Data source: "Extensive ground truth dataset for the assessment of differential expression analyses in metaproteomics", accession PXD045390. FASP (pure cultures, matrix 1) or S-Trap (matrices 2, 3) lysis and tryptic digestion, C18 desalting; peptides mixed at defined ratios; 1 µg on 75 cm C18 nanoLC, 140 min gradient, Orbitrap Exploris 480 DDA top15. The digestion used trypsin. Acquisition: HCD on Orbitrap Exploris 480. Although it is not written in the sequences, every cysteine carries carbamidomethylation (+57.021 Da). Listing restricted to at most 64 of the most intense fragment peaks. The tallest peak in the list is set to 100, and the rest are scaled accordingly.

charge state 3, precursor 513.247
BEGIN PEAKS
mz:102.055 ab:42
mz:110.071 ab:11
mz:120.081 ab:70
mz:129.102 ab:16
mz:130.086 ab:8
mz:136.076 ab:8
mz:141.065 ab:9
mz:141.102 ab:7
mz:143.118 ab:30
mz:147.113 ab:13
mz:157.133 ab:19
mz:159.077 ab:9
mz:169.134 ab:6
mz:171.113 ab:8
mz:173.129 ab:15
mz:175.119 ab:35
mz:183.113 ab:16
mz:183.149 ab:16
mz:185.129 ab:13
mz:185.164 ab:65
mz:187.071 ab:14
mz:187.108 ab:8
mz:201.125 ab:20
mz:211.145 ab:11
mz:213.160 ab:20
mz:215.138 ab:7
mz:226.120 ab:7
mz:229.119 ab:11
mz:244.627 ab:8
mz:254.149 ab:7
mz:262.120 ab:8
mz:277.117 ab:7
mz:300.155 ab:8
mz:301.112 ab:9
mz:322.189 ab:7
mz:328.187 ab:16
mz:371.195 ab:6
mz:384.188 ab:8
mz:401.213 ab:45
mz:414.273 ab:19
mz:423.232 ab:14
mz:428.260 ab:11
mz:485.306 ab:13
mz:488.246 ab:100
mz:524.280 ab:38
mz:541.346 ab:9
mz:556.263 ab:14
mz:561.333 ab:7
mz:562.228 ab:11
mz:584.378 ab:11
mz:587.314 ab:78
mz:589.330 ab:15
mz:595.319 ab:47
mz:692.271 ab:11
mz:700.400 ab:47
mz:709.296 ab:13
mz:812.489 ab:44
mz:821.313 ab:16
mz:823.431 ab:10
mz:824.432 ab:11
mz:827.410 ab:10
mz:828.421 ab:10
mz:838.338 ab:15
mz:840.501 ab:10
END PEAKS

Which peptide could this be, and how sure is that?
ADNFNFELVSPER
Conf.: high, 99%

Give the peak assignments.
488.246 y4, 587.314 y5, 120.081 imm F, 700.400 y6, 401.213 y3, 102.055 imm E, 175.119 y1, 821.313 b7-NH3, 838.338 b7, 187.071 b2, 709.296 b6, 692.271 b6-NH3, 562.228 b5, 159.077 a2, 301.112 b3, 384.188 y3-NH3, 244.627 y4++
Likely co-fragmented peptide: VTAPITEDLATTFR (3+), giving 201.125 b2, 322.189 y2, 423.232 y3, 524.280 y4, 595.319 y5, 823.431 y7, 827.410 b8